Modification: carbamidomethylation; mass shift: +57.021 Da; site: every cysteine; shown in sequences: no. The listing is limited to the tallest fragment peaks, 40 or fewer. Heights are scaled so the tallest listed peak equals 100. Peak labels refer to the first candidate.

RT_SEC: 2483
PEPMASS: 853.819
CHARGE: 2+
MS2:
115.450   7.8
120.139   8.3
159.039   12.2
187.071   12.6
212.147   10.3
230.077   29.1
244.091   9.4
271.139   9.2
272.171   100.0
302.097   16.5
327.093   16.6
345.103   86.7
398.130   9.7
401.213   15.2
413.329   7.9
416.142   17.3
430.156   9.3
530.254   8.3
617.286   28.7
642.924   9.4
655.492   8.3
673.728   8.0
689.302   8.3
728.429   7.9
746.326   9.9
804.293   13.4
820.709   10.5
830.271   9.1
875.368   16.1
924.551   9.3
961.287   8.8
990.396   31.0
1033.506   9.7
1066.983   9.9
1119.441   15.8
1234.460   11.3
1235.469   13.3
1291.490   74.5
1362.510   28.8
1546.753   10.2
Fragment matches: b1 at 159.039, internal AD at 187.071, b2 at 230.077, internal DAG at 244.091, y2 at 272.171, internal GDE at 302.097, b3-H2O at 327.093, b3 at 345.103, b4-H2O at 398.130, y3 at 401.213, b4 at 416.142, y4 at 530.254, y5 at 617.286, y6 at 746.326, y7 at 875.368, b9 at 961.287, y8 at 990.396, y9 at 1119.441, y10 at 1234.460, y10 isotope at 1235.469, y11 at 1291.490, y12 at 1362.510
Candidates: {"(carb)-DADAGDEDEESEEPR": "99%"}
Elemental formula: C64H95N19O36 | Calculated monoisotopic mass: 1705.6187 Da | Share of listed intensity explained: 77% | Backbone bonds with an ion: 13 of 14 | Protein: Opioid growth factor receptor (OGFR, Q9NZT2) | Order taken from the database: P14-R15

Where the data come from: The sample derives from Homo sapiens. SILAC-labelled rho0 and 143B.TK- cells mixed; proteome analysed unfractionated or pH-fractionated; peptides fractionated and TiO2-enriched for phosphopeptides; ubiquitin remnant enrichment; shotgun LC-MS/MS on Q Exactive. Recorded for this sample: material: cells; strain: 143B.TK- and its rho0 derivative (mixed); method: SILAC labelling, Q Exactive; silac mix: rho0 cells versus parental 143B.TK- cells; fraction: pH 3. Proteolysis: trypsin. Spectra were acquired by HCD fragmentation.